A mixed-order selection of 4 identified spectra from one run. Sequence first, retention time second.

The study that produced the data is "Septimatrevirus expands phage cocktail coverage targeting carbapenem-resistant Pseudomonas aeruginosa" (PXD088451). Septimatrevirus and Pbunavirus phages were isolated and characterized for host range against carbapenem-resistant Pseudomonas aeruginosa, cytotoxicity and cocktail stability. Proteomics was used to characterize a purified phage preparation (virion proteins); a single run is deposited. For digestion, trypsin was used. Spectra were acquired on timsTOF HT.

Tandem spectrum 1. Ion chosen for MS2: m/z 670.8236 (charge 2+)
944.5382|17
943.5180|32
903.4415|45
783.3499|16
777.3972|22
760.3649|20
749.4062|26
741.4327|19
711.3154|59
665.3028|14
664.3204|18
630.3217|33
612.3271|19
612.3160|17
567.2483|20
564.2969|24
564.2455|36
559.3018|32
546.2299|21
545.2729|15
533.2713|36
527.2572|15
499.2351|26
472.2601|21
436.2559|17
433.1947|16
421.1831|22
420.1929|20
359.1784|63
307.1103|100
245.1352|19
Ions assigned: 245.1352 b2; 307.1103 y2; 359.1784 b3; 420.1929 y3; 472.2601 b4; 546.2299 y5-H2O; 559.3018 b5; 564.2455 y5; 612.3160 b6-H2O; 630.3217 b6; 711.3154 y6; 749.4062 a7; 760.3649 b7-NH3; 777.3972 b7; 903.4415 b9-H2O
Best match: MINISAFGSIC[Carbamidomethyl]Q (99%)
RT (min): 82.0

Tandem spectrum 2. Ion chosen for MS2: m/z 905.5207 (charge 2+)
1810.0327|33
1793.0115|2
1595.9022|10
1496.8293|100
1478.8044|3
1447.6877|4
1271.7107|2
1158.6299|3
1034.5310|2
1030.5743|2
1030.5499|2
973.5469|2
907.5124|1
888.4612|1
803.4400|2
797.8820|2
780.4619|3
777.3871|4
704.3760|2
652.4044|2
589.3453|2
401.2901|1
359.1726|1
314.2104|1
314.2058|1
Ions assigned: 314.2058 b3; 401.2901 y3; 589.3453 y5; 652.4044 b6; 704.3760 y6; 780.4619 b7; 803.4400 y7; 973.5469 y9; 1030.5743 y10; 1158.6299 y11; 1271.7107 y12; 1478.8044 y14-H2O; 1496.8293 y14; 1595.9022 y15; 1810.0327 parent
Best match: TLVPQLQGGLVDGMILR (99%)
RT (min): 90.2

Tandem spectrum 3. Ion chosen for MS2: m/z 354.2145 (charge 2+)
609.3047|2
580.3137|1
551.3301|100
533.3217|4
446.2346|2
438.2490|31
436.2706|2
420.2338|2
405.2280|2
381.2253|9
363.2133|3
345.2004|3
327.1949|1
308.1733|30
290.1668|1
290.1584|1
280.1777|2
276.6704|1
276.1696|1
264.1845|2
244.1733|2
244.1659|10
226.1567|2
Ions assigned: 226.1567 y2-H2O; 244.1659 y2; 276.1696 y5++; 308.1733 LGH internal; 363.2133 y3-H2O; 381.2253 y3; 405.2280 LGHP internal; 420.2338 y4-H2O; 438.2490 y4; 551.3301 y5
Best match: GVLGHPK (99%)
RT (min): 21.9

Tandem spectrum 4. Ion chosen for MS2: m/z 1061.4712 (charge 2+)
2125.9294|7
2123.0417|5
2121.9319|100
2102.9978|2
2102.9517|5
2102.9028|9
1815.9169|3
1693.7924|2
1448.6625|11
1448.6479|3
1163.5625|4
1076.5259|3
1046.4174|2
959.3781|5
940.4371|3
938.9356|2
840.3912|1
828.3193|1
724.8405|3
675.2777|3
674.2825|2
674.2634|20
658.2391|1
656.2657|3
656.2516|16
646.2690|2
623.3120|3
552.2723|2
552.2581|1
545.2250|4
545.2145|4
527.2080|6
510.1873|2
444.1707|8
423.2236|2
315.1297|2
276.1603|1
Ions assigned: 276.1603 y2; 315.1297 b3; 423.2236 y3; 444.1707 b4; 527.2080 b5-H2O; 545.2250 b5; 552.2723 y4; 623.3120 y5; 646.2690 a6; 656.2516 b6-H2O; 674.2634 b6; 724.8405 y13++; 959.3781 b9; 1046.4174 b10; 1076.5259 y9; 1163.5625 y10; 1448.6625 y13; 2121.9319 parent
Best match: DQAETEPGMSPENLAEFEK (99%)
RT (min): 66.2